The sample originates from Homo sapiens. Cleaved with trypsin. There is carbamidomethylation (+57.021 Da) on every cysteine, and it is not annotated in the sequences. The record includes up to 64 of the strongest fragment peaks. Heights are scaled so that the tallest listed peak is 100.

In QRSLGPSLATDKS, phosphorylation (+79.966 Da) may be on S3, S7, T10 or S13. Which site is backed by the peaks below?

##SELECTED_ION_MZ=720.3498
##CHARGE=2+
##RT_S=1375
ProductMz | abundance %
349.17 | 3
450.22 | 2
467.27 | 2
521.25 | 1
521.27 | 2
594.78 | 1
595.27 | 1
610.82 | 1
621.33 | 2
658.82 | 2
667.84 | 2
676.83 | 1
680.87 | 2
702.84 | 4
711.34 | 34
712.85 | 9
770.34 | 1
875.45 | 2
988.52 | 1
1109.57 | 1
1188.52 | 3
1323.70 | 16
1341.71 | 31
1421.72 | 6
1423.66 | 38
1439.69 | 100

The site that agrees with y_9 at 875.45 and y_10 at 988.52 is S3 and not S7. On the basis of y_4 at 450.22, y_9 at 875.45 and y_10 at 988.52, the site that fits is S3, not T10. Looking at y_3 at 349.17, b_12^2 at 667.84 and y_9 at 875.45, the match is with S3, not with S13. site: S3 | peptide: QRS[Phospho]LGPSLATDKS.

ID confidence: 0.98
Matched peaks:
y_3	349.17
y_4	450.22
b_4-H3PO4	467.27
y_5	521.25
b_11-H2O^2	594.78
b_11-NH3^2	595.27
b_12-H2O^2	658.82
b_12^2	667.84
p-H2O^2	711.34
y_9	875.45
y_10	988.52
b_11-H2O	1188.52
p	1439.69